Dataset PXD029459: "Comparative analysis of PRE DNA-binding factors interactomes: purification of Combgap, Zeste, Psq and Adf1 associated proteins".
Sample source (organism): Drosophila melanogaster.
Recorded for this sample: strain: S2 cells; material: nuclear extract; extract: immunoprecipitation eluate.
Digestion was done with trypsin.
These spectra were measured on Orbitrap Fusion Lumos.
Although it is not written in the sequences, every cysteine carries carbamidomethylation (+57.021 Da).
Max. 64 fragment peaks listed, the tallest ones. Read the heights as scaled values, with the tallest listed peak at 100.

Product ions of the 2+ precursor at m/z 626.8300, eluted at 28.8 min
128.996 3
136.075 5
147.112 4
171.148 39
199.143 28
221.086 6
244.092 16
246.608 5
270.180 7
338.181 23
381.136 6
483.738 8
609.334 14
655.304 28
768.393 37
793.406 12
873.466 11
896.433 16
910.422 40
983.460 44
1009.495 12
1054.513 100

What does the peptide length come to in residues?
A total of 11 residues.

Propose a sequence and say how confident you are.
1. VVASQLTTDYR: 0.99

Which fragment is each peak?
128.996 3 unknown
136.075 5 imm. Y
147.112 4 unknown
171.148 39 a2+
199.143 28 b2+
221.086 6 unknown
244.092 16 unknown
246.608 5 unknown
270.180 7 b3+
338.181 23 y2+
381.136 6 unknown
483.738 8 unknown
609.334 14 unknown
655.304 28 y5+
768.393 37 y6+
793.406 12 unknown
873.466 11 unknown
896.433 16 y7+
910.422 40 unknown
983.460 44 y8+
1009.495 12 unknown
1054.513 100 y9+

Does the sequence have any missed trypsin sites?
No site was missed.